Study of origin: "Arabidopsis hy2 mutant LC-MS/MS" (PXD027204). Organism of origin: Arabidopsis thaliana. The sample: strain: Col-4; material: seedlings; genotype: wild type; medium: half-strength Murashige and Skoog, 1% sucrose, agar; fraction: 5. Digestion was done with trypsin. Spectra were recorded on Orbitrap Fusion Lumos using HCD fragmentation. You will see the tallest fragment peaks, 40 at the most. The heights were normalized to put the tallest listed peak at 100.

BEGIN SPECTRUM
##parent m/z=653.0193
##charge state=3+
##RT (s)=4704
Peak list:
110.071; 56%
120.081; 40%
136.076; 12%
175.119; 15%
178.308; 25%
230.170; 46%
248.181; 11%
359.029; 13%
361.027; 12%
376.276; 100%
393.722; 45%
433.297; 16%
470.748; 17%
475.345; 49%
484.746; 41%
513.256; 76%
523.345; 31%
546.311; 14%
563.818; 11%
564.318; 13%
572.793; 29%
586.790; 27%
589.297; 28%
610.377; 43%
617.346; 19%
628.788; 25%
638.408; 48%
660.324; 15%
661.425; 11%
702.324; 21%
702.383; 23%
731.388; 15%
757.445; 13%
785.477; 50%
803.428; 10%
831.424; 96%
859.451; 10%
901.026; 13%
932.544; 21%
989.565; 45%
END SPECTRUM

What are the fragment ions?
376.276 = y1 +K(tmt), 475.345 = y2 +V, 638.408 = y3 +Y, 785.477 = y4 +F, 932.544 = y5 +F, 989.565 = y6 +G, 563.818 = y7++ +H, 589.297 = b3 +(tmt)-QAC(cam), 702.383 = b4 +L, 831.424 = b5 +E, 484.746 = b6++ +H, 513.256 = b7++ +G, 586.790 = b8++ +F, 660.324 = b9++ +F, 803.428 = a5, 110.071 = Imm-H, 120.081 = Imm-F, 136.076 = Imm-Y, 230.170 = intact tag, 564.318 = y7++ isotope

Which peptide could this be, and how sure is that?
(tmt)-QAC(cam)LEHGFFYVK(tmt), probability 99%

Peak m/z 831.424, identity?
Assignment for m/z 831.424: b5, i.e. the first 5 residues (QACLE), charge 1+.

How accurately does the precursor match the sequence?
The theoretical m/z is 653.0184, which gives an error of +1.4 ppm.